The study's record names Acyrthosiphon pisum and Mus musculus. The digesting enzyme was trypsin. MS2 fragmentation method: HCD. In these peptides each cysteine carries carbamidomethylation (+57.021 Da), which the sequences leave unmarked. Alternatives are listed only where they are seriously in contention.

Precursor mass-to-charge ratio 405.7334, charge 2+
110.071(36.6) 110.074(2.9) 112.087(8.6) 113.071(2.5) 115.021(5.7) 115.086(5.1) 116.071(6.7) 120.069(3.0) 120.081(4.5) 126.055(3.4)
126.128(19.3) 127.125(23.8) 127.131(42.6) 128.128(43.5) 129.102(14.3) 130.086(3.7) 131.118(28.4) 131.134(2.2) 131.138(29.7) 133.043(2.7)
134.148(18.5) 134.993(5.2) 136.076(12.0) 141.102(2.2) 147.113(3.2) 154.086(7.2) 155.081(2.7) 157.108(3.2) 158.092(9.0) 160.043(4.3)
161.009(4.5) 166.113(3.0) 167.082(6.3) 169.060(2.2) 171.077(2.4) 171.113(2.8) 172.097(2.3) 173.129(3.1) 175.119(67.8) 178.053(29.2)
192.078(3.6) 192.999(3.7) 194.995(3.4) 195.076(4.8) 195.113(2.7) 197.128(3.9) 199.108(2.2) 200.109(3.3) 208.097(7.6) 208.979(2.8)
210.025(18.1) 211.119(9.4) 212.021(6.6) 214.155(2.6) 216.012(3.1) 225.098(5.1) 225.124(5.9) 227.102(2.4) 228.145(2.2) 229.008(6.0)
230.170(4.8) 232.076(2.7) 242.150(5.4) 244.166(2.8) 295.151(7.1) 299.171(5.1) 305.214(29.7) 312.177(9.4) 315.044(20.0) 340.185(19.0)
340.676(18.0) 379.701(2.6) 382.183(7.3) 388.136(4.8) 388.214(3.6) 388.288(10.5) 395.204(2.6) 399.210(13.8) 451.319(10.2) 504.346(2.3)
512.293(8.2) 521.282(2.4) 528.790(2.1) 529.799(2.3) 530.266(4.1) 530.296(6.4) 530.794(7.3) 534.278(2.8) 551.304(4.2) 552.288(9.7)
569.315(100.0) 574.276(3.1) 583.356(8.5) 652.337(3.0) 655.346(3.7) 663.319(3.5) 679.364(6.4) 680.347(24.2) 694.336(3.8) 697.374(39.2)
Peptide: LQGISHR (strong)
Mods: none | Mass error: +1.8 ppm | Explained intensity: 41% | Cleavages seen: 6 of 6 | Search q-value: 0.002 | Specificity: one end was not made by the enzyme
Assignments: y5 569.315, y1 175.119, y6 697.374, immonium H 110.071, y6-NH3 680.347, y6-H2O²⁺ 340.185, y6-NH3²⁺ 340.676, y3 399.210, y5-NH3 552.288, y2 312.177, y1-NH3 158.092, immonium R-NH3 112.087, y4 512.293, y3-NH3 382.183, y2-NH3 295.151, y6-H2O 679.364, b2-NH3 225.124, b2 242.150, b3 299.171, y5-H2O 551.304, y1-H2O 157.108, internal GISH 395.204, a2 214.155